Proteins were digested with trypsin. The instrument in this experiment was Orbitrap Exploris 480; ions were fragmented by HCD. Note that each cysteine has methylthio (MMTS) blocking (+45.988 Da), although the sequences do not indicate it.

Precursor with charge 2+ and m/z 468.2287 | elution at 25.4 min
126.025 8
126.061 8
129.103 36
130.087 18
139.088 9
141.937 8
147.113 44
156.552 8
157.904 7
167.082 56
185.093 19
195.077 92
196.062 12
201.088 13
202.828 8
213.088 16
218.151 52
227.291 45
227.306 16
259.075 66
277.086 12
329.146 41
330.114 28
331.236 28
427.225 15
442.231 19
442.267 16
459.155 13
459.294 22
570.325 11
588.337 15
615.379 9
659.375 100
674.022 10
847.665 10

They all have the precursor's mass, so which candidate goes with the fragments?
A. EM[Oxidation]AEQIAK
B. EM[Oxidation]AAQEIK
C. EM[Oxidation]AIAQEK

Choose A, EM[Oxidation]AEQIAK. Counting the matched b and y ions gives 7 for A, 4 for B and 4 for C.

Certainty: almost certain, 99%
Interpreted peaks: 147.113 = y1 | 218.151 = y2 | 331.236 = y3 | 459.294 = y4 | 588.337 = y5 | 659.375 = y6 | 277.086 = b2 | 129.103 = y1-H2O | 130.087 = y1-NH3 | 442.267 = y4-NH3 | 570.325 = y5-H2O | 213.088 = b2-CH4SO | 259.075 = b2-H2O | 330.114 = b3-H2O | 459.155 = b4-H2O | 201.088 = AE internal | 329.146 = AEQ internal | 442.231 = AEQI internal